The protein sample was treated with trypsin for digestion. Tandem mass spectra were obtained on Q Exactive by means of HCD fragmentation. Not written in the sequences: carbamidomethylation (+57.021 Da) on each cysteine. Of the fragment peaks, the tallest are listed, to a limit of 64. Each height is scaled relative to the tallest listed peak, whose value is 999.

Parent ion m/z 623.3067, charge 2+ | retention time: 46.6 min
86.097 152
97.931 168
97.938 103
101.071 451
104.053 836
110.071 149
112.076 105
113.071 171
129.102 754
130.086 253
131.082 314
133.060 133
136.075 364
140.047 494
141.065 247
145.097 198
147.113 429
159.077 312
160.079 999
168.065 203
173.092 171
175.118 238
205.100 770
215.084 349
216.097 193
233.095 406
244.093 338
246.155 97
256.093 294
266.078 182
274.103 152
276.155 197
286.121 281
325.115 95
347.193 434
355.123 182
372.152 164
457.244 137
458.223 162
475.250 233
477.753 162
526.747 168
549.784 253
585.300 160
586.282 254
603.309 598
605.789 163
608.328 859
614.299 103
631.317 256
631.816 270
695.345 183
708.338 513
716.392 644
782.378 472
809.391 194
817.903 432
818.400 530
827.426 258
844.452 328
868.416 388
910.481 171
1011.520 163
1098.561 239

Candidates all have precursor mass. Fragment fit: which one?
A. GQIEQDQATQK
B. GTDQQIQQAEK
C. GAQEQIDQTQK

Answer: B

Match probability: 99%
Peak labels:
86.097 → L/I immonium
101.071 → Q immonium
129.102 → y1-H2O+
130.086 → y1-NH3+
131.082 → a2+
141.065 → b2-H2O+
147.113 → y1+
159.077 → b2+
256.093 → b3-H2O+
274.103 → b3+
276.155 → y2+
347.193 → y3+
372.152 → int DQQ
457.244 → y4-H2O+
458.223 → y4-NH3+
475.250 → y4+
477.753 → y8-H2O++
585.300 → y5-H2O+
586.282 → y5-NH3+
603.309 → y5+
614.299 → p-H2O++
716.392 → y6+
827.426 → y7-NH3+
844.452 → y7+